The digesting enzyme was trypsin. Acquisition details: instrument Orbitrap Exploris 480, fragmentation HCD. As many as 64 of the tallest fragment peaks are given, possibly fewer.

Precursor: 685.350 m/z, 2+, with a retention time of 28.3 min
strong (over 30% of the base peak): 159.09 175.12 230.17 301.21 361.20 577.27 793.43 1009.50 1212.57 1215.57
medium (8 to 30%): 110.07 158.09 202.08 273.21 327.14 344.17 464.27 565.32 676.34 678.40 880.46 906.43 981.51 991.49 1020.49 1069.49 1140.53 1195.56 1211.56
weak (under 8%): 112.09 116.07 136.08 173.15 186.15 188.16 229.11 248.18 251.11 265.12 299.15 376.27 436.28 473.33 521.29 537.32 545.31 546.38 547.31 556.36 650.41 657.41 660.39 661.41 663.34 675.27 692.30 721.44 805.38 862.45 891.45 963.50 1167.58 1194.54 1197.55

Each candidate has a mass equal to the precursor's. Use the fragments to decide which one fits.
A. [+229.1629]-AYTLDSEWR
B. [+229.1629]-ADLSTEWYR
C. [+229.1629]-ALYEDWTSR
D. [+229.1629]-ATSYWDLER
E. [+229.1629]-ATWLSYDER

[+229.1629]-AYTLDSEWR, candidate A.

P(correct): 0.99
Matched peaks: y2 (361.20) | y4 (577.27) | b5 (793.43) | b7 (1009.50) | whole tag (230.17) | y1 (175.12) | immonium W (159.09) | b1 (301.21) | b3 (565.32) | b6 (880.46) | y2-NH3 (344.17) | y8 (1069.49) | b2 (464.27) | a7 (981.51) | a1 (273.21) | b4 (678.40) | y7 (906.43) | y1-NH3 (158.09) | b7-H2O (991.49) | p-H2O++ (676.34) | y6 (805.38) | a2 (436.28) | b6-H2O (862.45) | y5 (692.30) | immonium Y (136.08) | immonium R-NH3 (112.09) | a3 (537.32) | a4 (650.41) | b3-H2O (547.31) | b4-H2O (660.39) | y5-NH3 (675.27) | int. YT (265.12)